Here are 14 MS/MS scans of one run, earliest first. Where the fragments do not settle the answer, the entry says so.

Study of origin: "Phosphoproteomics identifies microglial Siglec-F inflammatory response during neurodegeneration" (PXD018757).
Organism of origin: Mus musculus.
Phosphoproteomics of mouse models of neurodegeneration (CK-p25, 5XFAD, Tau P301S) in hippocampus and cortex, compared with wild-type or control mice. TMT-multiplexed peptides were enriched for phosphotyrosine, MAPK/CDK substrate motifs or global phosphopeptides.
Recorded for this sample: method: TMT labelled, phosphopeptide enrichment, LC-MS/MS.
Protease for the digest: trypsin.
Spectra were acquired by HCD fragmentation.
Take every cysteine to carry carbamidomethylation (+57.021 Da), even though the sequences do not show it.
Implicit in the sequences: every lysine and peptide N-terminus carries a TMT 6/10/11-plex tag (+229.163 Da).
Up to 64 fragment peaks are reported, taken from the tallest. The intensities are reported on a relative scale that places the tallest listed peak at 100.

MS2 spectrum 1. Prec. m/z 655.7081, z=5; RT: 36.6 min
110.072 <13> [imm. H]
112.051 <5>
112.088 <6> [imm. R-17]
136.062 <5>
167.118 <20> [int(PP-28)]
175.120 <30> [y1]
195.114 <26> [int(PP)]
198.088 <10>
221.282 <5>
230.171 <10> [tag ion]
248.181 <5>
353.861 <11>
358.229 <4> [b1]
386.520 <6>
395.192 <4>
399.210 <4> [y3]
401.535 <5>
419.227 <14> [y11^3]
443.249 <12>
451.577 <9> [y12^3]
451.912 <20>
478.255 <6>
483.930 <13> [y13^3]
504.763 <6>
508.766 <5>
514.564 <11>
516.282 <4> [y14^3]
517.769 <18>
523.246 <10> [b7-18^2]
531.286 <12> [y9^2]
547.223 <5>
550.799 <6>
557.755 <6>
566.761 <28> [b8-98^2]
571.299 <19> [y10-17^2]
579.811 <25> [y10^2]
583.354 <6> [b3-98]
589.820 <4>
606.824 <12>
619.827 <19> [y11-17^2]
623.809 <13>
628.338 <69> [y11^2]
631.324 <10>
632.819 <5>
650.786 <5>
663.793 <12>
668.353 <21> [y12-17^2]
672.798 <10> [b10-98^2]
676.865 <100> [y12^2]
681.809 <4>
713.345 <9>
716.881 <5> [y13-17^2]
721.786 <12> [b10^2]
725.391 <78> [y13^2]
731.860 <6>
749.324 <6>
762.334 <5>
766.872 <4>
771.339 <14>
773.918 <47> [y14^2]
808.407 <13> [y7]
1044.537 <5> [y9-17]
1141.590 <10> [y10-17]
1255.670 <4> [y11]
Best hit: QRS(ph)HSGTS(ph)PDNTAPPPPPPRPQPSHSR
Assignment confidence: low, 45%
Alternatives: QRS(ph)HS(ph)GTSPDNTAPPPPPPRPQPSHSR [very low, 25%]; QRS(ph)HSGT(ph)SPDNTAPPPPPPRPQPSHSR [very low, 15%]; QRSHS(ph)GTS(ph)PDNTAPPPPPPRPQPSHSR [very low, 5%]
The doubt is over which residue is modified.

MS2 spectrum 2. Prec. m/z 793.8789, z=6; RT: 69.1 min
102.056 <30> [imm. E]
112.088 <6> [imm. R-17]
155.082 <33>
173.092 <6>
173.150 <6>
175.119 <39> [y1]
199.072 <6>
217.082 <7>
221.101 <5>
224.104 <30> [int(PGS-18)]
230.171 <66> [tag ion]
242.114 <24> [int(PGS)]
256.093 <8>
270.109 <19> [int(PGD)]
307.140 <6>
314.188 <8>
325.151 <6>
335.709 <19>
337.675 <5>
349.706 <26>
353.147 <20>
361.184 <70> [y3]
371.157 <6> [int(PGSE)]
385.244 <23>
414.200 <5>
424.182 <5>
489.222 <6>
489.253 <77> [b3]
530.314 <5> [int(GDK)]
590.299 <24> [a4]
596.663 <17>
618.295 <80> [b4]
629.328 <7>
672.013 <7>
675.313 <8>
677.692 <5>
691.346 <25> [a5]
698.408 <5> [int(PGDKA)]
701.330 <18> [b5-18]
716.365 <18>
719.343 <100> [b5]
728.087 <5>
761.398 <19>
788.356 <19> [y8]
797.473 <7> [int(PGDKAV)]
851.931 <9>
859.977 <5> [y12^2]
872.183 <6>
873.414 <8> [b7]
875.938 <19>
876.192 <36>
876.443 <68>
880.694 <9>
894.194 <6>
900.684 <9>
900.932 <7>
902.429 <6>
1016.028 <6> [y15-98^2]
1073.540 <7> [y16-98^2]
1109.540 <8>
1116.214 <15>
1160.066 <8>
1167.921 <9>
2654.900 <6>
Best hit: SGDETPGSEAPGDKAVEEQGDDQDS(ph)EKSKPAGSDGER
Assignment confidence: moderate, 75%
Alternatives: SGDETPGSEAPGDKAVEEQGDDQDSEKS(ph)KPAGSDGER [very low, 10%]; SGDETPGS(ph)EAPGDKAVEEQGDDQDSEKSKPAGSDGER [very low, 5%]
The doubt is over which residue is modified.

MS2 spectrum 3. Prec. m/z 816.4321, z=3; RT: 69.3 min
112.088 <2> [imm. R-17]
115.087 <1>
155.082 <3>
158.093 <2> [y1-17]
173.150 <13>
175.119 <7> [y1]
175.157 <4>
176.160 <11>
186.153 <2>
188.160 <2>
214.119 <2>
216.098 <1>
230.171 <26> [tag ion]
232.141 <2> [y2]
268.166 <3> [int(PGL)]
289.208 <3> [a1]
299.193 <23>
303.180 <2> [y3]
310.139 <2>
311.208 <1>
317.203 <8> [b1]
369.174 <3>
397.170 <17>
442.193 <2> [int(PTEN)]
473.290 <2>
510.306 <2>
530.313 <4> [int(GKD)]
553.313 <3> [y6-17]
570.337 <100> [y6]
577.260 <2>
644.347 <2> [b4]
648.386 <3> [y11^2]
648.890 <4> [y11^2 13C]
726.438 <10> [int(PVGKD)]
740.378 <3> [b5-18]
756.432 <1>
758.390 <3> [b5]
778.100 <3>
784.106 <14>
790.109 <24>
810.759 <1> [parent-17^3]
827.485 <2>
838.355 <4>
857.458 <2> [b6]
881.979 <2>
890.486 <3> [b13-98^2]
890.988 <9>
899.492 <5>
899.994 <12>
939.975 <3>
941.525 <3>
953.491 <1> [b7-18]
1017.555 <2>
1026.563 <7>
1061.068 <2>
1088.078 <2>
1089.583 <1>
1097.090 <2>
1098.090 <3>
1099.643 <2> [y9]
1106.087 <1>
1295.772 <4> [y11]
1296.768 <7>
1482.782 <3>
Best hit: SPTENVNT(ph)PVGKDPGLAGR
Assignment confidence: moderate, 75%
Alternatives: S(ph)PTENVNTPVGKDPGLAGR [very low, 20%]
The doubt is over which residue is modified.

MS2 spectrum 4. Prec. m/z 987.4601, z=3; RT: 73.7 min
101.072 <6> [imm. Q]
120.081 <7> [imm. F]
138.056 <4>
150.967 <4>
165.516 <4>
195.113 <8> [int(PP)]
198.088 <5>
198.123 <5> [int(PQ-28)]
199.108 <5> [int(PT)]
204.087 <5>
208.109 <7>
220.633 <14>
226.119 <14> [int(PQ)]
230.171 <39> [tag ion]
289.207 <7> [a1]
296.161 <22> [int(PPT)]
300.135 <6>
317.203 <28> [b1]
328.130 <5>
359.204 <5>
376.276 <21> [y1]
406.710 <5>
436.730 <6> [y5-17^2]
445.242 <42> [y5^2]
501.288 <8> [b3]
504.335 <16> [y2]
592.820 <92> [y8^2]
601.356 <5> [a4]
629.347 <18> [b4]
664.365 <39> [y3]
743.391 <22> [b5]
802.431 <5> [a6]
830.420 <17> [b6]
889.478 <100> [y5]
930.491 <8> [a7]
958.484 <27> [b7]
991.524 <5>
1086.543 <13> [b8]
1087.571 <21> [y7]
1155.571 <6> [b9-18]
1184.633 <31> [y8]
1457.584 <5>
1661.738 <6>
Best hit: SPSQNSQQSFDSSS(ph)PPTPQCQK
Assignment confidence: low, 40%
Alternatives: SPSQNSQQS(ph)FDSSSPPTPQCQK [very low, 25%]; SPSQNSQQSFDS(ph)SSPPTPQCQK [very low, 20%]; SPSQNSQQSFDSS(ph)SPPTPQCQK [very low, 15%]
The doubt is over which residue is modified.

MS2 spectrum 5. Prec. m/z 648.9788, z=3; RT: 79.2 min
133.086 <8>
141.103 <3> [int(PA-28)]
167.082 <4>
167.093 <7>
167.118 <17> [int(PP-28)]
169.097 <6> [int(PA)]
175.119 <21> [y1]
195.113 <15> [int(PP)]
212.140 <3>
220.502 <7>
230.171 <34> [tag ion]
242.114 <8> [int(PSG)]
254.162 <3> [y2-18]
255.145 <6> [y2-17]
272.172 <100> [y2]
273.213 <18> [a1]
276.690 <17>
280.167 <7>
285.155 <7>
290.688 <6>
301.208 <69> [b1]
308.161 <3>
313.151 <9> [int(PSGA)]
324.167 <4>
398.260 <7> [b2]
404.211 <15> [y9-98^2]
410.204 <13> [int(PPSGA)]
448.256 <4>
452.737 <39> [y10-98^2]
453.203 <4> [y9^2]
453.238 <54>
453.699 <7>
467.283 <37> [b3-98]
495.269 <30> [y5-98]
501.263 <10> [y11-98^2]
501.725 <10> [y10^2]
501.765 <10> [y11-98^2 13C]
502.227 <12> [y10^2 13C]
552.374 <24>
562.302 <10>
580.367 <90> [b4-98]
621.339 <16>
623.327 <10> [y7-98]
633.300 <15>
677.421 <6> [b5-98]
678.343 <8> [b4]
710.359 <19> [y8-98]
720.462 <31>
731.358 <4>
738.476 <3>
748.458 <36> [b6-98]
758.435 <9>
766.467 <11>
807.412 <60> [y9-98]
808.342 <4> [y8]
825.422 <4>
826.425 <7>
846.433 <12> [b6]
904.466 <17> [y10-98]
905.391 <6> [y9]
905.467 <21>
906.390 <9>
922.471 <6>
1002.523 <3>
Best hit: APS(ph)LPAPPPSGAPGS(ph)PR
Assignment confidence: very high, 99%
Alternatives: none
Theoretical neutral mass: 1943.9110 Da
Mass error: +1.8 ppm
Explained intensity: 71%
Bonds covered: 9 of 16
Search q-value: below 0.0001
Order taken from the database: S3-L4, P5-A6, S10-S15

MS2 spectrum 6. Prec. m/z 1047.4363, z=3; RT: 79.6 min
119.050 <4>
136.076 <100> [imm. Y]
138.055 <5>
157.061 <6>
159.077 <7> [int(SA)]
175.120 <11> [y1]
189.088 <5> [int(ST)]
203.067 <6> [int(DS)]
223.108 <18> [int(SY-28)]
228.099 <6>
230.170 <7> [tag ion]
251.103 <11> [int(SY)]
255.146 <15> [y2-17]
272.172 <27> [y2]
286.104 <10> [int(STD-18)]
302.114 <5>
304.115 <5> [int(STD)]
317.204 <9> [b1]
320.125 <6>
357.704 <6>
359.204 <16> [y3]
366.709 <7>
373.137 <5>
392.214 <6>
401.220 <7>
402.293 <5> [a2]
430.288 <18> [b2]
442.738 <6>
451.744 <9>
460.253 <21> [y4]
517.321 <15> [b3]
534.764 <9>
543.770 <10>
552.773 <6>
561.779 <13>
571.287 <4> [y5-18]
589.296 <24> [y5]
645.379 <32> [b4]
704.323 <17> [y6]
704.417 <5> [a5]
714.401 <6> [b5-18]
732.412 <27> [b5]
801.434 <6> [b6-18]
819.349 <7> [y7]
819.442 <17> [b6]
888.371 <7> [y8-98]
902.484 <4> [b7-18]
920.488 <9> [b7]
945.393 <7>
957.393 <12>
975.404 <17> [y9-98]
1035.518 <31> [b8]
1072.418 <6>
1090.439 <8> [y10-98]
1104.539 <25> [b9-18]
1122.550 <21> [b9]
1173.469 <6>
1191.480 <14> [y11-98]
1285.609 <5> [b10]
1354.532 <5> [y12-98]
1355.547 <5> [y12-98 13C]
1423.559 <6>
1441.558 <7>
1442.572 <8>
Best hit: SISQSSTDSYSSAASYTDSS(ph)DDETSPR
Assignment confidence: high, 90%
Alternatives: SISQSSTDSYSSAASYTDS(ph)SDDETSPR [very low, 5%]
The doubt is over which residue is modified.
Theoretical neutral mass: 3139.2829 Da
Mass error: +1.3 ppm
Explained intensity: 78%
Bonds covered: 17 of 26
Order taken from the database: S11-S20

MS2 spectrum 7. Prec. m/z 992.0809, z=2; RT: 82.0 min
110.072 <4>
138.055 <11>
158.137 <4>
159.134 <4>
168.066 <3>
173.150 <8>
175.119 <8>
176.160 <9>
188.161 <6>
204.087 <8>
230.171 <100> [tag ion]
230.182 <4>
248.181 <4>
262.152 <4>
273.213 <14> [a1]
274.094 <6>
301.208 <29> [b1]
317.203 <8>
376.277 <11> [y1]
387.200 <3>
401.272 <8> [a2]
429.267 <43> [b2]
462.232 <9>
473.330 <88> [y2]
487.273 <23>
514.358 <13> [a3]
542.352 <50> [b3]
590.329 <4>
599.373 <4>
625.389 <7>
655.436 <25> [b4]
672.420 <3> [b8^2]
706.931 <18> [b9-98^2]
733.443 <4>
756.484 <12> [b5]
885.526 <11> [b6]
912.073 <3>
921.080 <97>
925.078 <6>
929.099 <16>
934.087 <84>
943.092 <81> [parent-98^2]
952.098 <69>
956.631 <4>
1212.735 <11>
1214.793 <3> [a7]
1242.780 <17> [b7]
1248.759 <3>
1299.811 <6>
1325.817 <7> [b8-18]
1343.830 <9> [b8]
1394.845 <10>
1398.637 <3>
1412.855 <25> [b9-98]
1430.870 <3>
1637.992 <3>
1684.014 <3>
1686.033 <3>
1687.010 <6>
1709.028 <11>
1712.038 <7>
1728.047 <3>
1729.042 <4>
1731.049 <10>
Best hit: AQIITEKTS(ph)PK
Assignment confidence: high, 95%
Alternatives: AQIITEKT(ph)SPK [very low, 5%]
The doubt is over which residue is modified.
Theoretical neutral mass: 1982.1422 Da
Mass error: +2.6 ppm
Explained intensity: 53%
Bonds covered: 10 of 10
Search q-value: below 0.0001
Order taken from the database: none

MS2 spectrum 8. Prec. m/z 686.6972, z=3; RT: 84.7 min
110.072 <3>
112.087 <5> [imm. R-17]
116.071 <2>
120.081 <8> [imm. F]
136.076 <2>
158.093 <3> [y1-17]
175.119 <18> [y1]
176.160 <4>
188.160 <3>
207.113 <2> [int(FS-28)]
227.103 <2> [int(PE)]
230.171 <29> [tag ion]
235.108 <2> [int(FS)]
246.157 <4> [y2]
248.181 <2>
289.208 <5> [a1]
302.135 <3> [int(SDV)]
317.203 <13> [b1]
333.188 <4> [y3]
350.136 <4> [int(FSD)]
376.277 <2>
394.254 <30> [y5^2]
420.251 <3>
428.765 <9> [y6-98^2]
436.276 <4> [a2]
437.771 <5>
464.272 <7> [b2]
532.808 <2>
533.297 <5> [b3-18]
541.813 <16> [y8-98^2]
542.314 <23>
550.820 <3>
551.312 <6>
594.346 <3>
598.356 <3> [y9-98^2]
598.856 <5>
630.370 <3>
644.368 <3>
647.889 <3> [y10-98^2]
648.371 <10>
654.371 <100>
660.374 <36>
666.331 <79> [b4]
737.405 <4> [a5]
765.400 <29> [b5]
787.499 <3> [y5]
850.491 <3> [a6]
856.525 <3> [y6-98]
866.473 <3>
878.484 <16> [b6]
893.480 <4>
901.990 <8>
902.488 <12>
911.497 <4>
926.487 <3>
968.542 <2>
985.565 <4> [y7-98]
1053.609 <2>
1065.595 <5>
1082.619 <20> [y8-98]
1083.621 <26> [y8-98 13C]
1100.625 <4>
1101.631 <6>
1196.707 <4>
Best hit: SFSDVLPES(ph)PKSAR
Assignment confidence: very high, 99%
Alternatives: none
Theoretical neutral mass: 2057.0600 Da
Mass error: +4.7 ppm
Explained intensity: 57%
Bonds covered: 9 of 13
Order taken from the database: S3-D4, P7-S9, P10-K11

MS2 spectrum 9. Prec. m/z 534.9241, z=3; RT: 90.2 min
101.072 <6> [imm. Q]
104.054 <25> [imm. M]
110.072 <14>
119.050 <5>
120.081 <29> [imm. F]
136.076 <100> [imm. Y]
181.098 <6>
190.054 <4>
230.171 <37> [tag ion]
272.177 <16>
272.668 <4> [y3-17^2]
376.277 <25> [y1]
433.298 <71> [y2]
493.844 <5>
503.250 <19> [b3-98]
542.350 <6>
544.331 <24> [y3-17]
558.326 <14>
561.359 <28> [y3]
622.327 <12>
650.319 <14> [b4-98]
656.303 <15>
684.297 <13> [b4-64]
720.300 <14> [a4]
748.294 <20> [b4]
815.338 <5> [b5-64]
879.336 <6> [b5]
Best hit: M(ox)S(ph)GFMYQGK
Assignment confidence: very high, 99%
Alternatives: none
Theoretical neutral mass: 1601.7389 Da
Mass error: +7.2 ppm
Explained intensity: 82%
Bonds covered: 5 of 8
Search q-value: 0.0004
Order taken from the database: M1-F4

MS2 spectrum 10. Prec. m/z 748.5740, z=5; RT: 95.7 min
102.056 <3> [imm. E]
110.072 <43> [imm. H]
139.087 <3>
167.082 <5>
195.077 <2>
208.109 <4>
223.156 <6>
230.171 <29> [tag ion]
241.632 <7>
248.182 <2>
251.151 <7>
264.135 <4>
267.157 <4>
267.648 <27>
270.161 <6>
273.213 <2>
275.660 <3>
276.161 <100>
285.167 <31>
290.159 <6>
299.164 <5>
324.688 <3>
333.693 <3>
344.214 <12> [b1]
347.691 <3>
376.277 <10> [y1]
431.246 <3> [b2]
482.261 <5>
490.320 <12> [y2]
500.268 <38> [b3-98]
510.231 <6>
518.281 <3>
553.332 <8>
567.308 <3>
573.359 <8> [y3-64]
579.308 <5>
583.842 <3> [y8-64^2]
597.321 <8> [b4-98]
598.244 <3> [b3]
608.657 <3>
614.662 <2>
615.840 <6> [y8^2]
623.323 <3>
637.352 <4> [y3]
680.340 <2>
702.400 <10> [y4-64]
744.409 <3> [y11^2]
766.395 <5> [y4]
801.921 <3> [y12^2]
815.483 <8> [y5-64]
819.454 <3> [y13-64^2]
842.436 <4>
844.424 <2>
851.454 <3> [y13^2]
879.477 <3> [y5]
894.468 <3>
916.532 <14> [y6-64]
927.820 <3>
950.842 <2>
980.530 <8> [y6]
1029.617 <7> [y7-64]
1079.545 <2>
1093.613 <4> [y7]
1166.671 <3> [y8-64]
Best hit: NSS(ph)PPPS(ph)PNKNNNAVDSGIHLTIEM(ox)NK
Assignment confidence: very high, 98%
Alternatives: none
Theoretical neutral mass: 3737.8094 Da
Mass error: +6.5 ppm
Explained intensity: 47%
Bonds covered: 14 of 26
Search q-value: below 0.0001
Order taken from the database: P4-A14, S17-I19

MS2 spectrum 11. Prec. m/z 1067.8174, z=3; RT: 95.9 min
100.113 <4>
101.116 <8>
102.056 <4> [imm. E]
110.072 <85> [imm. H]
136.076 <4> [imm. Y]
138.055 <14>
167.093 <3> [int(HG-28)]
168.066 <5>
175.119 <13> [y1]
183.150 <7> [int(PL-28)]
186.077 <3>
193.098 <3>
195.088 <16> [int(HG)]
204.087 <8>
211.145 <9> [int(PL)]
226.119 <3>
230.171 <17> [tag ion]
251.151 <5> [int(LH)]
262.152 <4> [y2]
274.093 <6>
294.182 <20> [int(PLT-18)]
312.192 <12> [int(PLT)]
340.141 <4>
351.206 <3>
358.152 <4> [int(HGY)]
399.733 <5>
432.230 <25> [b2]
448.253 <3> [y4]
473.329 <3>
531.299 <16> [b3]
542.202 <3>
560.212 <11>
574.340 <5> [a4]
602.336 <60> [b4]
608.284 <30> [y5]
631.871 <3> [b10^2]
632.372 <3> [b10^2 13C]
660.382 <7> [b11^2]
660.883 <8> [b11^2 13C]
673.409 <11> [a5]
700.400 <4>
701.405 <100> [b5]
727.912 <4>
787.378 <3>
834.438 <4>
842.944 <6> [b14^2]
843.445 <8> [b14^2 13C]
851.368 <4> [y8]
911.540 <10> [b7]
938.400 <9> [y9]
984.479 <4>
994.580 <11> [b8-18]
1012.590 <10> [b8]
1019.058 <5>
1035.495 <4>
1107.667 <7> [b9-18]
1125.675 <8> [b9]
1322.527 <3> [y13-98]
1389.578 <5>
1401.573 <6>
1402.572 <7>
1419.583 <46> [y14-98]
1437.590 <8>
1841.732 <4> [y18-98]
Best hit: SDVAVPLTLHGYSDPGS(ph)EESGADCSVSR
Assignment confidence: high, 90%
Alternatives: SDVAVPLTLHGYSDPGSEES(ph)GADCSVSR [very low, 5%]
The doubt is over which residue is modified.
Theoretical neutral mass: 3200.4172 Da
Mass error: +4.1 ppm
Explained intensity: 82%
Bonds covered: 16 of 27
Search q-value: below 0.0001
Order taken from the database: S1-D2, P6-L7, Y12-D14, P15-E19, G21-D23, S25-V26

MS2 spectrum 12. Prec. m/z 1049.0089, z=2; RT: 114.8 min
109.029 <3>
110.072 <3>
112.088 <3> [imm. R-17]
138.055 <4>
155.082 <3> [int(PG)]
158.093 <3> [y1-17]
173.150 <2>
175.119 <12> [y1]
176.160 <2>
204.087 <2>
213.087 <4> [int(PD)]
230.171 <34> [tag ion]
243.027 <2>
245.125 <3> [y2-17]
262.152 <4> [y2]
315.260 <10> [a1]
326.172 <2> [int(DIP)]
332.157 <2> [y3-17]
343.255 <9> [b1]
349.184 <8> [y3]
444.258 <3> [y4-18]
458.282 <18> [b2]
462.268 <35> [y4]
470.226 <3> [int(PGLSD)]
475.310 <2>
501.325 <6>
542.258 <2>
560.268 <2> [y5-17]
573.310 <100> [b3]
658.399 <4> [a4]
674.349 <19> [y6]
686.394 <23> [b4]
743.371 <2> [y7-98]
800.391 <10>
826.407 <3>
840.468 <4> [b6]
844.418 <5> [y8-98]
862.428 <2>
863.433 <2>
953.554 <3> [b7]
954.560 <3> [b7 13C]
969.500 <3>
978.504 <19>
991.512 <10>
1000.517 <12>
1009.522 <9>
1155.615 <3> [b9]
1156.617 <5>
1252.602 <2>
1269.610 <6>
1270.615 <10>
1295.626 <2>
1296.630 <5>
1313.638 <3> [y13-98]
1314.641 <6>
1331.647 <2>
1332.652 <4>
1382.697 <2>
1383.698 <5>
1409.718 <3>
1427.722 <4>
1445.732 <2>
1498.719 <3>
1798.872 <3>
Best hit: IDDIPGLSDTS(ph)PDLSSR
Assignment confidence: high, 95%
Alternatives: none
Theoretical neutral mass: 2095.9878 Da
Mass error: +7.4 ppm
Explained intensity: 67%
Bonds covered: 12 of 16
Order taken from the database: P5-G6, S8-D9, T10-S11, P12-D13

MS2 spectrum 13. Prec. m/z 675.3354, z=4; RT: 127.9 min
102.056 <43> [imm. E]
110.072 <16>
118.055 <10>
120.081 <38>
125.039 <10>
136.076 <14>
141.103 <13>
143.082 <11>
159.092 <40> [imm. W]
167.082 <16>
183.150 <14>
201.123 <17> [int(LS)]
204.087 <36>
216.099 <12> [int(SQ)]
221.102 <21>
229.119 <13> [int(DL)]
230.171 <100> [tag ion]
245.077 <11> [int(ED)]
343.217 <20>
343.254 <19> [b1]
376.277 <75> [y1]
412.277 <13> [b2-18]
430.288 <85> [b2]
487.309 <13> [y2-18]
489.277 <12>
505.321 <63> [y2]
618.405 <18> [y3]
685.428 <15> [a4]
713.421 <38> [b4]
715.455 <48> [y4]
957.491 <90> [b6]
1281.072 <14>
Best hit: LSPWEDLSQAPTM(ox)DS(ph)PLEK
Assignment confidence: low, 60%
Alternatives: LSPWEDLS(ph)QAPTM(ox)DSPLEK [very low, 20%]; LSPWEDLSQAPT(ph)M(ox)DSPLEK [very low, 10%]
The doubt is over which residue is modified.

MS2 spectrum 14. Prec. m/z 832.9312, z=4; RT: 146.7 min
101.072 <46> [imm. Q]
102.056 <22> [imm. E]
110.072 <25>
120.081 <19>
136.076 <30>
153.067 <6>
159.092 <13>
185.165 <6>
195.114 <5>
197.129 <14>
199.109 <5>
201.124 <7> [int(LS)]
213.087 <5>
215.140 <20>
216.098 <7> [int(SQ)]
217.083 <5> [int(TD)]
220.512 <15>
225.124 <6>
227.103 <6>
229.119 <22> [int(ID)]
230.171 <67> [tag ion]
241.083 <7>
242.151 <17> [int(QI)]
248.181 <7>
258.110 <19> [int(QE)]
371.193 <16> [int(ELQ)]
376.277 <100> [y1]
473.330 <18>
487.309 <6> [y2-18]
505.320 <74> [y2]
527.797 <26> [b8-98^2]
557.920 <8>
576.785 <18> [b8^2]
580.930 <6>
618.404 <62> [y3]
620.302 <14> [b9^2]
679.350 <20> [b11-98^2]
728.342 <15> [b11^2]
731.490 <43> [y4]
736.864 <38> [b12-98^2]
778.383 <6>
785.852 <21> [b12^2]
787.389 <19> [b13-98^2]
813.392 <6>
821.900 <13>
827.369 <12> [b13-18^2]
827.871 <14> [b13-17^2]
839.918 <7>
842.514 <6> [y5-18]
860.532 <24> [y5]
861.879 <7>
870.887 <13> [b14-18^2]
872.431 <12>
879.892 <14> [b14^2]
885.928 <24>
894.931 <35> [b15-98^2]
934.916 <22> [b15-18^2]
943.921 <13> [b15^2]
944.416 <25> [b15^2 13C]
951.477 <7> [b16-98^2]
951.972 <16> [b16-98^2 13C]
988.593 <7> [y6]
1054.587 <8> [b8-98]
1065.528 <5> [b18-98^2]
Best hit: RLSNGS(ph)IDSTDDTSQIVELQELLEK
Assignment confidence: moderate, 80%
Alternatives: RLS(ph)NGSIDSTDDTSQIVELQELLEK [very low, 15%]
The doubt is over which residue is modified.